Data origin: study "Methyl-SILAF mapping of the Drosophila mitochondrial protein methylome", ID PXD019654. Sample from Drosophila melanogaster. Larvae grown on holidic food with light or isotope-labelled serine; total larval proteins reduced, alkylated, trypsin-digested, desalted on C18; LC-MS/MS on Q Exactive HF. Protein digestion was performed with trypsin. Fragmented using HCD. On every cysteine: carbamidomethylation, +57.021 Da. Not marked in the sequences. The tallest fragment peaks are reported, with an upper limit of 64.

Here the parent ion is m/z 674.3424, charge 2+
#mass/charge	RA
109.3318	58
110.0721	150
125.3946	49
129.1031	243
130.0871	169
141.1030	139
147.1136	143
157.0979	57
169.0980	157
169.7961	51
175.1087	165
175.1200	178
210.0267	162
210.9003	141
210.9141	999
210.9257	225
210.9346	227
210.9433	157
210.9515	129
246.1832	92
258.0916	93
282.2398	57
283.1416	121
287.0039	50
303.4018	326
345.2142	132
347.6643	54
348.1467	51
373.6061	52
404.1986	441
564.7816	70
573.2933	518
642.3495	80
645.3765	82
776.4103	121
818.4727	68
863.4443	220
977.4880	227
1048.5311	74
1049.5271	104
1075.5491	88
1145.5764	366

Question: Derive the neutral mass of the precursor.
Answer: 1346.670 Da, i.e. (m/z − 1.00728) × 2.

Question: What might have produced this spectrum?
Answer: TTPANSMDLNKR (99%)

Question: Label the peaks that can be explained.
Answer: 175.1200 -> y1; 645.3765 -> y5; 776.4103 -> y6; 863.4443 -> y7; 977.4880 -> y8; 1048.5311 -> y9; 1145.5764 -> y10; 573.2933 -> y10 2+; 564.7816 -> y10-NH3 2+; 175.1087 -> a2; 283.1416 -> PAN internal

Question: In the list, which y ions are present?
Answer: y1, y5, y6, y7, y8, y9 and y10.

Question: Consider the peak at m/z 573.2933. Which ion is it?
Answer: That's y10 2+ at m/z 573.2933, in other words the last 10 residues (PANSMDLNKR), charge 2+.

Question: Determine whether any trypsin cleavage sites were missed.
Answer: Count: 1. Location: after K11.

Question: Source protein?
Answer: GH08048p (Dmel\CG1774, Q9V9W4), residues 292 to 303.